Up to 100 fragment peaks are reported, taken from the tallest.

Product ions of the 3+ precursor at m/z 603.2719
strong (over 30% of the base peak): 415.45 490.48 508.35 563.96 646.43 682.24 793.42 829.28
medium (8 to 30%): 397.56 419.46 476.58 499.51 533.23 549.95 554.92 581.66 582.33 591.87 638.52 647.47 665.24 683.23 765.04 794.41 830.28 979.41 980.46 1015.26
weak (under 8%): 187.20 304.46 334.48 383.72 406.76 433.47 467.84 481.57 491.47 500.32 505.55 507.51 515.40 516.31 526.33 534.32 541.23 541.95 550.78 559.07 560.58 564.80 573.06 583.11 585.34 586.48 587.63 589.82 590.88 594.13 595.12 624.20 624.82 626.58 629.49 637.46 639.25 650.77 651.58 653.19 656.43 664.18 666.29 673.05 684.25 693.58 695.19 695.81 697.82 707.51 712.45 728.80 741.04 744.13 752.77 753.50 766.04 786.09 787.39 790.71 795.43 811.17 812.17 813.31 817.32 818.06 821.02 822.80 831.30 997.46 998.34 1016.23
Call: RALSAFFWFC[+45.9877]NDER, very high, 99%
Monoisotopic mass: 1806.7970 Da | Intensity explained: 67% | Cleavages seen: 5 of 13 | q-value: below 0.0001 | Neutral mass: 1806.794 Da
Peak assignments:
b7²⁺: 397.56
y6²⁺: 415.45
b8²⁺: 490.48
y7²⁺: 508.35
y4: 533.23
y4+i: 534.32
b9-H2O²⁺: 554.92
b9²⁺: 563.96
y8²⁺: 581.66
b10²⁺: 638.52
b6: 646.43
b6+i: 647.47
y5-H2O: 664.18
y5-NH3: 665.24
y5-NH3+i: 666.29
y5: 682.24
y5+i: 683.23
b7: 793.42
b7+i: 794.41
y6: 829.28
y6+i: 830.28
b8: 979.41
b8+i: 980.46
y7: 1015.26
y7+i: 1016.23

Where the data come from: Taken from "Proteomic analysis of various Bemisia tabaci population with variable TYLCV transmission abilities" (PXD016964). Organism(s): Bemisia tabaci. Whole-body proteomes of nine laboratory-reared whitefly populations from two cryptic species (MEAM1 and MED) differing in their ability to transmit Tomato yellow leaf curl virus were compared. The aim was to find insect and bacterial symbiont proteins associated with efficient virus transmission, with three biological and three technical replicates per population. Recorded for this sample: material: whole adult insects; medium: cotton seedlings. Enzymatic digestion was performed using trypsin. Data acquired on LTQ Orbitrap Velos. Fragment masses are of low resolution, good to about 0.5 m/z.